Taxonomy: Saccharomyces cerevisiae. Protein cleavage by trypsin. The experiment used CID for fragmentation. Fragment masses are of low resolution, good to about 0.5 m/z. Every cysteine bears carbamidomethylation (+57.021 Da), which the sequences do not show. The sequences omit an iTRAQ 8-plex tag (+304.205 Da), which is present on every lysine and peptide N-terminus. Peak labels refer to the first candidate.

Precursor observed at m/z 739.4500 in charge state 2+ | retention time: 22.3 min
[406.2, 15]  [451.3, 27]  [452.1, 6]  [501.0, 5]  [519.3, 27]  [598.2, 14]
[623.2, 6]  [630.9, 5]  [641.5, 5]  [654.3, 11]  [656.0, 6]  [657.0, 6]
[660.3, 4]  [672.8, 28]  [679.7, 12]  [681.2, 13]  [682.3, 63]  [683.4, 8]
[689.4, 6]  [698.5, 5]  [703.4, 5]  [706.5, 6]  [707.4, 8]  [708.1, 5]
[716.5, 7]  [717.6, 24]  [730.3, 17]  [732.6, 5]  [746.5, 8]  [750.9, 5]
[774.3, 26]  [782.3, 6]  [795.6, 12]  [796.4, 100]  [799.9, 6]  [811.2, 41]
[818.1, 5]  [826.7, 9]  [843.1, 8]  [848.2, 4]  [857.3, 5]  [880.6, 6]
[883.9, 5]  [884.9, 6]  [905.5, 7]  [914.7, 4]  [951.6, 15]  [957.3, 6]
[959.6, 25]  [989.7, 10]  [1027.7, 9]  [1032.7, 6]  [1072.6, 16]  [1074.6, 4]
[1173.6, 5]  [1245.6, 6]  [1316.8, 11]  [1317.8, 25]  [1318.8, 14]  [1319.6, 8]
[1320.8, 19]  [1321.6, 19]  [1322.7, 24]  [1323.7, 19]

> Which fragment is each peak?
- 451.3: y1
- 598.2: y2
- 796.4: y4
- 959.6: y5
- 1072.6: y6
- 406.2: b1
- 519.3: b2
- 682.3: b3
- 654.3: a3
- 730.3: prec-H2O 2+
- 452.1: y1 isotope
- 683.4: b3 isotope

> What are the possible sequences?
  TLYPTFK | 95%

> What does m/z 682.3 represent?
Ion: b3. m/z: 682.3. Corresponds to the first 3 residues (TLY), charge 1+.

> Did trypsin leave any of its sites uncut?
No missed cleavages.

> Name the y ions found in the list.
y1, y2, y4, y5 and y6.

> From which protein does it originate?
Casein kinase II subunit alpha' (CKA2, P19454), residues 134 to 140.